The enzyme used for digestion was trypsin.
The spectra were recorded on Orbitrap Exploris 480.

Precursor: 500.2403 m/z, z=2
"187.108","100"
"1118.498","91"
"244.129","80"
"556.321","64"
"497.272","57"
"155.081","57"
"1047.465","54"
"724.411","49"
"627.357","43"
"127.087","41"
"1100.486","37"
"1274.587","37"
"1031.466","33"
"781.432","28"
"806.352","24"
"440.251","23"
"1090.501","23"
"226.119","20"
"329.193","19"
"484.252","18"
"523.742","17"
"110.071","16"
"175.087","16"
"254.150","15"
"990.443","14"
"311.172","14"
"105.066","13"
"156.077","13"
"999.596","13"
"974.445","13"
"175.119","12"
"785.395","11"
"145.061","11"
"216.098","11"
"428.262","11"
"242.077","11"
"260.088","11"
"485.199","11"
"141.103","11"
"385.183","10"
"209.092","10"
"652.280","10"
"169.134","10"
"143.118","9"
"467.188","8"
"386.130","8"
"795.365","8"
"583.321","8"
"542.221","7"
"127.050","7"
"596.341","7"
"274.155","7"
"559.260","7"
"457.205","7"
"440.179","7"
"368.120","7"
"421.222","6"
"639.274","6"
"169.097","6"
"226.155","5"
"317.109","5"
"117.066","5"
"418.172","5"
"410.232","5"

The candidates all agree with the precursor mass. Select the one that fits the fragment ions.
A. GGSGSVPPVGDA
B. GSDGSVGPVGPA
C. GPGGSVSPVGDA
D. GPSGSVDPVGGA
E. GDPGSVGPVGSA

Best fit: B
b and y ions with a match: 0 for A, 8 for B, 1 for C, 1 for D and 0 for E.

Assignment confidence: 99%
Annotation: 117.066 [a2]; 127.050 [b2-H2O]; 145.061 [b2]; 169.097 [y2-H2O]; 187.108 [y2]; 226.119 [y3-H2O]; 242.077 [b3-H2O]; 244.129 [y3]; 254.150 [int VGP]; 260.088 [b3]; 311.172 [int GPVG]; 317.109 [b4]; 386.130 [b5-H2O]; 440.251 [y5]; 485.199 [b6-H2O]; 497.272 [y6]; 542.221 [b7-H2O]; 596.341 [y7]; 639.274 [b8-H2O]; 795.365 [b10-H2O]